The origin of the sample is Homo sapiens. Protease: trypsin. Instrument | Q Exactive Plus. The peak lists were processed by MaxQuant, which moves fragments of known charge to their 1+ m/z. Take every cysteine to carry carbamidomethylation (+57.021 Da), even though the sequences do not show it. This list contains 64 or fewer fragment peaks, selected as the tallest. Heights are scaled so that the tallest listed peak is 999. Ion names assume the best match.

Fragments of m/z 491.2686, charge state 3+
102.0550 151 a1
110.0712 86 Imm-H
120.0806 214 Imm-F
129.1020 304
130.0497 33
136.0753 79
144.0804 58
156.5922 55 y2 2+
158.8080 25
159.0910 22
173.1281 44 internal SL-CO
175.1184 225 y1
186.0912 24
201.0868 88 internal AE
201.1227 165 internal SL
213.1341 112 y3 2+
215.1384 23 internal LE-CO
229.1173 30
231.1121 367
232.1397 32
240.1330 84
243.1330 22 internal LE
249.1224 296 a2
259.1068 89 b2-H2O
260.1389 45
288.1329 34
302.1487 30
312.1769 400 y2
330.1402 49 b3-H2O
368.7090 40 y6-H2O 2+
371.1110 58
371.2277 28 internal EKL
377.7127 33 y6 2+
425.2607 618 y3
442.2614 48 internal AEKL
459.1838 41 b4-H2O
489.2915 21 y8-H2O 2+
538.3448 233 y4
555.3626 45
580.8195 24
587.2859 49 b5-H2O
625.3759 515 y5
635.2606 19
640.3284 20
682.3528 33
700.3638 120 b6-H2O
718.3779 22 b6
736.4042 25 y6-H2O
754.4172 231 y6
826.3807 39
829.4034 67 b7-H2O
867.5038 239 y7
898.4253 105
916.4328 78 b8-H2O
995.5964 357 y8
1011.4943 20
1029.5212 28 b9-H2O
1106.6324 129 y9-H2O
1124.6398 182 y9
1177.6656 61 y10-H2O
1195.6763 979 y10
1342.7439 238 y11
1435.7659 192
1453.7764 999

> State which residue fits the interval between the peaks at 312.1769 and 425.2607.
Gap of 113.0838 observed, consistent with residue mass 113.0841 for leucine or isoleucine (L/I).

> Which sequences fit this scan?
EFAEKLESLLHR (99%)

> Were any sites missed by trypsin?
1 left uncut: after K5.

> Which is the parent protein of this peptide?
Mitoguardin 2 (MIGA2, Q7L4E1), residues 232 to 243.

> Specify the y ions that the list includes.
y1, y2, y3, y4, y5, y6, y7, y8, y9, y10 and y11.